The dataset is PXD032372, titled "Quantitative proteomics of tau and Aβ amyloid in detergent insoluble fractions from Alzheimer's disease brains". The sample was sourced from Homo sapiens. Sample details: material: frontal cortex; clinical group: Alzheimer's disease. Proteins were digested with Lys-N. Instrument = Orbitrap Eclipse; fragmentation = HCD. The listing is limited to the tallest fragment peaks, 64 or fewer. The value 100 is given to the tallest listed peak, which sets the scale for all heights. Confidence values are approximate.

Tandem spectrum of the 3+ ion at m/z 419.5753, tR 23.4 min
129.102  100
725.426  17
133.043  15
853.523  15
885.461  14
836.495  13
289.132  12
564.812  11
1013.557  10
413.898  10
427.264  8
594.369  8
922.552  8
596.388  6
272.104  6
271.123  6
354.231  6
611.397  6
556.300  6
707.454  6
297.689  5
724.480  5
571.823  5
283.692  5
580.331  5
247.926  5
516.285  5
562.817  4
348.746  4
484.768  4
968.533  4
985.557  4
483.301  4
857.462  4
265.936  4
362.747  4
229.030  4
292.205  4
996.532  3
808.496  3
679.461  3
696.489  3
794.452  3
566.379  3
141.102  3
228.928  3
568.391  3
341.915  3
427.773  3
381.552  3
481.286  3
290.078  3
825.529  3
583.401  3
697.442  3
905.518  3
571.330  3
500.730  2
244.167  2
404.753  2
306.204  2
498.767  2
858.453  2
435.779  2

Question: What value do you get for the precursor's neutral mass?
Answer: 1255.704 Da = 3 × (m/z − 1.00728).

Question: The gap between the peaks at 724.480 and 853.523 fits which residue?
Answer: Difference 129.043, in line with glutamate (E) (residue mass 129.043).

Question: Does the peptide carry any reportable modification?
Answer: Affirmative: carbamidomethylation on C9.

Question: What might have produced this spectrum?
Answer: KGGRVIIEC(+57.02)KP (0.99)

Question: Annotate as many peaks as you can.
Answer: C(cam) immonium (133.043), y2 (244.167), b6-17^2 (297.689), b6^2 (306.204), b7-17^2 (354.231), b7^2 (362.747), parent-17^3 (413.898), b8^2 (427.264), b5-17 (481.286), b9-17^2 (498.767), y10-17^2 (556.300), b10-17^2 (562.817), y10^2 (564.812), b10^2 (571.330), a6 (583.401), b6-17 (594.369), b6 (611.397), a7 (696.489), b7-17 (707.454), b7 (724.480), a8 (825.529), b8-17 (836.495), b8 (853.523), a9 (985.557), b9-17 (996.532), b9 (1013.557)

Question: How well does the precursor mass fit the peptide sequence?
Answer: That is an error of -2.4 ppm, since the calculated m/z is 419.5763.